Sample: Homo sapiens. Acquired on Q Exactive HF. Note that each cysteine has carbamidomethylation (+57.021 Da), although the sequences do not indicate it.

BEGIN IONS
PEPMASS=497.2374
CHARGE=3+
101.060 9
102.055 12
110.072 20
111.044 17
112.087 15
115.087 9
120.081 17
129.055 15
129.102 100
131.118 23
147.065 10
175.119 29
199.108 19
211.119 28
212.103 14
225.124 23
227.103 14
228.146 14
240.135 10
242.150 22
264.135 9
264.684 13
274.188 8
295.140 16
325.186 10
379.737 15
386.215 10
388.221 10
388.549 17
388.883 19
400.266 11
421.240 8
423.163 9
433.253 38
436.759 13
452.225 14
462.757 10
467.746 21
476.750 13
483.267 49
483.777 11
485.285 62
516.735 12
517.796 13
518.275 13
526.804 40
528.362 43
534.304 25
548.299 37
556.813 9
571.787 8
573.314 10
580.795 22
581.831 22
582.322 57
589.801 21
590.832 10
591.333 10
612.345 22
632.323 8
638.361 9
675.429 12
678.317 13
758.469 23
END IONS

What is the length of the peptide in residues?
The peptide is 11 residues long.

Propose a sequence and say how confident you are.
LQT[Phospho]PNT[Phospho]FPKRK (confident)

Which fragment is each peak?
[(129.10, "y1-H2O"), (485.29, "y8-H3PO4^2+"), (528.36, "y4"), (225.12, "b2-NH3"), (758.47, "y6-H3PO4"), (242.15, "b2"), (120.08, "imm F"), (379.74, "y6-H3PO4^2+"), (112.09, "imm R-NH3"), (436.76, "y7-H3PO4^2+"), (264.68, "y4^2+"), (675.43, "y5"), (325.19, "b3-H3PO4"), (423.16, "b3")]

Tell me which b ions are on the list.
b2 and b3.

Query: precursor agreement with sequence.
The calculated m/z equals 497.2370; accordingly, the error equals +0.8 ppm.

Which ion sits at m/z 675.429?
The ion y5 gives the peak at m/z 675.429; it corresponds to the last 5 residues (FPKRK), charge 1+.

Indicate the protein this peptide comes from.
Nucleolar and coiled-body phosphoprotein 1 (NOLC1, Q14978), residues 605 to 615.